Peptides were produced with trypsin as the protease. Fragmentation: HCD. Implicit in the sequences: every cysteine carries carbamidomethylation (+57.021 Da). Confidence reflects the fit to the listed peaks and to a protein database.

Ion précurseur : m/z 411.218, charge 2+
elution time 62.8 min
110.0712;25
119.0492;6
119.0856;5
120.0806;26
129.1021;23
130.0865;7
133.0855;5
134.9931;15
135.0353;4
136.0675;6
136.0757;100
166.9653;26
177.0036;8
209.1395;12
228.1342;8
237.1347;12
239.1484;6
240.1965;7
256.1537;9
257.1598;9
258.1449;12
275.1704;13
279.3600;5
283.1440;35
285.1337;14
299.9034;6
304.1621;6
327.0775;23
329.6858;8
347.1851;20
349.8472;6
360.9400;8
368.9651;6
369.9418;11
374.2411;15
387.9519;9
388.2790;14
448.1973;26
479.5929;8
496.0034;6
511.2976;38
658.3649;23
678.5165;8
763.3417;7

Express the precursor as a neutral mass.
By the relation M = (m/z − 1.00728) × 2, M is 820.421 Da.

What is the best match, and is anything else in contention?
YFHVQK
ID confidence: 90%
Could also be: none found

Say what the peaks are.
275.1704 (y(2)), 374.2411 (y(3)), 511.2976 (y(4)), 256.1537 (y(4)^2), 658.3649 (y(5)), 329.6858 (y(5)^2), 448.1973 (b(3)), 129.1021 (y(1)-H2O), 130.0865 (y(1)-NH3), 257.1598 (y(2)-H2O), 258.1449 (y(2)-NH3), 283.1440 (a(2)), 209.1395 (int HV-CO), 228.1342 (int VQ), 237.1347 (int HV), 285.1337 (int FH), 110.0712 (imm H), 120.0806 (imm F), 136.0757 (imm Y)

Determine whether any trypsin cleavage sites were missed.
None present.

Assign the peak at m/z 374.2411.
The peak at m/z 374.2411 belongs to y(3), i.e. the last 3 residues (VQK), charge 1+.